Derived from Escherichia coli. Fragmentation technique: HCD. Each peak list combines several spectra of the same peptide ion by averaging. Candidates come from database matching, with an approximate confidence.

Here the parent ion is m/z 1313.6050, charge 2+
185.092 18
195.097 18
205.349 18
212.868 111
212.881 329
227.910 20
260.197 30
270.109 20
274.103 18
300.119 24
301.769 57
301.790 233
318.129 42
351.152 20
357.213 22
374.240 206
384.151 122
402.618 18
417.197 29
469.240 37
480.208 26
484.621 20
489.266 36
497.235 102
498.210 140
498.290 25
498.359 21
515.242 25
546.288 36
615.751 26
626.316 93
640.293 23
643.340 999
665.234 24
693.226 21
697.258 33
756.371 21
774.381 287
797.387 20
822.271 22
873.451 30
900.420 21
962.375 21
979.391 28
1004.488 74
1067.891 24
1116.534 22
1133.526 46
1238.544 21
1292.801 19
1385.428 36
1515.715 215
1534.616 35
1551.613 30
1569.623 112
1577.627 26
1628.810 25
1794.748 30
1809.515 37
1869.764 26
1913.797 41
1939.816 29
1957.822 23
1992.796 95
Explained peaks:
643.340 → y6
774.381 → y7
1515.715 → y14
374.240 → y3
384.151 → int(PGDN)
497.235 → int(PGDNI)
626.316 → y6-NH3
1004.488 → y9
1133.526 → y10
318.129 → b3
489.266 → y4
546.288 → y5
260.197 → y2
873.451 → y8
417.197 → b4
1628.810 → y15
300.119 → b3-H2O
357.213 → y3-NH3
756.371 → y7-H2O
270.109 → int(PGD)
185.092 → b2-H2O
Leading candidate: TTDVTGT[Phospho]IELPEGVEMVMPGDNIK, probability 50% / TTDVT[Phospho]GTIELPEGVEMVMPGDNIK, probability 50%
These differ only in where the modification sits.